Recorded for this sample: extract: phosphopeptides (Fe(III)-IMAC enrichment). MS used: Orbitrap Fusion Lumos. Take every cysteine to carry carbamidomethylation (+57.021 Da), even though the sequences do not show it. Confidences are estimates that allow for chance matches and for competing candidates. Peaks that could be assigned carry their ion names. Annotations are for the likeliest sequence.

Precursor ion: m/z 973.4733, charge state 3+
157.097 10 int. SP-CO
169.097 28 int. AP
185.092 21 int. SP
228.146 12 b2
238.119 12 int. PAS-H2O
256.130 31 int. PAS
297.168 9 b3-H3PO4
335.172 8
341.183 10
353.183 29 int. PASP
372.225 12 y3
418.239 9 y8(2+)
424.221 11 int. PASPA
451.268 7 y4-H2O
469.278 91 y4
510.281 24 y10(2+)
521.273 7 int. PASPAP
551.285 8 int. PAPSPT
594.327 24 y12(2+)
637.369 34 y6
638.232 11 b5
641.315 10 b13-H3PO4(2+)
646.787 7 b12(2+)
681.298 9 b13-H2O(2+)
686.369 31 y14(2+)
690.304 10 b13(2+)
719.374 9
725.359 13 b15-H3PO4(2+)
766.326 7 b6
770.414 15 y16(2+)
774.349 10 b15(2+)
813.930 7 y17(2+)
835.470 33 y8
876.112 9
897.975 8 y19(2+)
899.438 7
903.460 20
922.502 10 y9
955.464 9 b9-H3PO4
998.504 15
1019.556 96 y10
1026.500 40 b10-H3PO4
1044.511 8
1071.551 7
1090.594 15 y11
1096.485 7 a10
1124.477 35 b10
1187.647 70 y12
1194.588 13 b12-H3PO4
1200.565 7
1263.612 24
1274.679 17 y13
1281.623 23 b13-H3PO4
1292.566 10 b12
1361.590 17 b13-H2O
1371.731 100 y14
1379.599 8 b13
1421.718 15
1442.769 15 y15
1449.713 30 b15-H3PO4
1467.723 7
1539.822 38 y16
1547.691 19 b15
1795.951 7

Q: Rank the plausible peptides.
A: RAS[Phospho]NEKESAAPASPAPSPAPSPTPAPPQK (confidence 98%)

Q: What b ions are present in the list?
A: b2, b5, b6, b10, b12, b13 and b15.

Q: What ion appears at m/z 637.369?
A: m/z 637.369 corresponds to y6, i.e. the last 6 residues (PAPPQK), charge 1+.